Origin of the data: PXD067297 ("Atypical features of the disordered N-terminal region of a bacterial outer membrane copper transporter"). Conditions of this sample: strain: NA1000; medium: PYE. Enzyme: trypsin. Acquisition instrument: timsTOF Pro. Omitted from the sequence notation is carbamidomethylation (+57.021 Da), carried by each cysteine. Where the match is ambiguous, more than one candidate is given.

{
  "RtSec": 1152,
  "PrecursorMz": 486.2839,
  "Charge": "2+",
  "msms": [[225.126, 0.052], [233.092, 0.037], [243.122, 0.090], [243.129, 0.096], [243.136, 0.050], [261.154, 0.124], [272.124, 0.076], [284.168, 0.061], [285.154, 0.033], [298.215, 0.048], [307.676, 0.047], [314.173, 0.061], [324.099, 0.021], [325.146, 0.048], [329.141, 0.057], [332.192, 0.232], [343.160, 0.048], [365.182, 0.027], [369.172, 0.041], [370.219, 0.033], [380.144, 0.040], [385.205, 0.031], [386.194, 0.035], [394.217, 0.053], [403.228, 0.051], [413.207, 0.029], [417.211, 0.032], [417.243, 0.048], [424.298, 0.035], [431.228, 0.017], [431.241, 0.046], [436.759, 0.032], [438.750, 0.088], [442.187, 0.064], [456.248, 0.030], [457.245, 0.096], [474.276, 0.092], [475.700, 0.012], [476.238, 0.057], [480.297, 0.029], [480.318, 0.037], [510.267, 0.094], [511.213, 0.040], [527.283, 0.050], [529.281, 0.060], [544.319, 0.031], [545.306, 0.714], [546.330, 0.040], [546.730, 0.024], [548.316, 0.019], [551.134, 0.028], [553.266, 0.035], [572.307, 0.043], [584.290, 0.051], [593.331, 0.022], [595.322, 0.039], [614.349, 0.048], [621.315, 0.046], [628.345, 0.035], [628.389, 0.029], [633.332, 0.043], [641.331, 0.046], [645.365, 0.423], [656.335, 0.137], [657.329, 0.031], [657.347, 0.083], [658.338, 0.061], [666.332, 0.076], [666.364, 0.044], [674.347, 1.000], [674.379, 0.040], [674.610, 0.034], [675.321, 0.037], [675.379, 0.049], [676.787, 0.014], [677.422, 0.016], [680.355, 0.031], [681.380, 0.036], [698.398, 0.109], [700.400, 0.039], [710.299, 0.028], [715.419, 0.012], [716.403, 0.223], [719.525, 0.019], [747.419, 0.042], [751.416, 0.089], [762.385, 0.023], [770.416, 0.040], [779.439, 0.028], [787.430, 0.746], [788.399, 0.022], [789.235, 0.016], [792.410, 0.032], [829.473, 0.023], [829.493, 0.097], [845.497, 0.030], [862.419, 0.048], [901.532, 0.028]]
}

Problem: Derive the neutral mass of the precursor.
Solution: 970.553 Da, calculated as (m/z − 1.00728) × 2.

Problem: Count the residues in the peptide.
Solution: 10 amino acid residues.

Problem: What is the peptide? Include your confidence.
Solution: AIIEAAAANK 90%

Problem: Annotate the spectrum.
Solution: y2 = 261.154, y3 = 332.192, y4 = 403.228, y5 = 474.276, y6 = 545.306, y7 = 674.347, y8 = 787.430, y8^2 = 394.217, b3 = 298.215, y5-17 = 457.245, y7-18 = 656.335, y7-17 = 657.329, y8-17 = 770.416, internal-EAA = 272.124, internal-AAAA = 285.154, internal-IEA = 314.173, internal-EAAA = 343.160, internal-IEAA = 385.205